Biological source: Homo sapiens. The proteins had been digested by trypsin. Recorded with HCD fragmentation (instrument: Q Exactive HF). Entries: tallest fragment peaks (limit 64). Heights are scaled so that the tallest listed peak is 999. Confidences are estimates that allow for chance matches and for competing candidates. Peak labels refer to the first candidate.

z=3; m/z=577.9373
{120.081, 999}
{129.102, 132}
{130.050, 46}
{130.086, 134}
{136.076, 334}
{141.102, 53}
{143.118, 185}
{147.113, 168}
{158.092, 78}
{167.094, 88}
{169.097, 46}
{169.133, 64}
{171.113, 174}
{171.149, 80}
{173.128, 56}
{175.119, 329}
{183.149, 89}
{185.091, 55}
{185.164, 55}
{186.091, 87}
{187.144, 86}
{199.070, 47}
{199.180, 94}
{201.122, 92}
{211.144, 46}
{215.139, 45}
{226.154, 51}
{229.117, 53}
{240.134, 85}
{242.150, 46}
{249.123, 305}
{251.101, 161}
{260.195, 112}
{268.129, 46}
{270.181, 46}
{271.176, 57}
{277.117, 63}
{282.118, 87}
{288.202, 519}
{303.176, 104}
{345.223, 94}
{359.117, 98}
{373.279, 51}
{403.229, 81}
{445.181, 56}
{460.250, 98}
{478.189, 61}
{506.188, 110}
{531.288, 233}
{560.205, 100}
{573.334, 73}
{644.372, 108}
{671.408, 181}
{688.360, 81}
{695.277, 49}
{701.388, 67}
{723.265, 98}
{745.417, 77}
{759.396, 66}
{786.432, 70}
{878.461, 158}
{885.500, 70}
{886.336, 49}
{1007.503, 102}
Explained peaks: 175.12: y1 +R, 288.20: y2 +L, 403.23: y3 +D, 531.29: y4 +Q, 644.37: y5 +I, 745.42: y6 +T, 560.21: b4, 723.27: b5 +Y, 886.34: b6 +Y, 158.09: y1-17, 271.18: y2-17, 695.28: a5, 136.08: Imm-Y
Rank 1: [Carbamidomethyl]-DYSHYYTTIQDLR
Confidence: very low, 35%
Other possibilities: DYSH[Carbamidomethyl]YYTTIQDLR (very low, 30%); D[Carbamidomethyl]YSHYYTTIQDLR (very low, 5%)
Precursor neutral mass: 1730.790 Da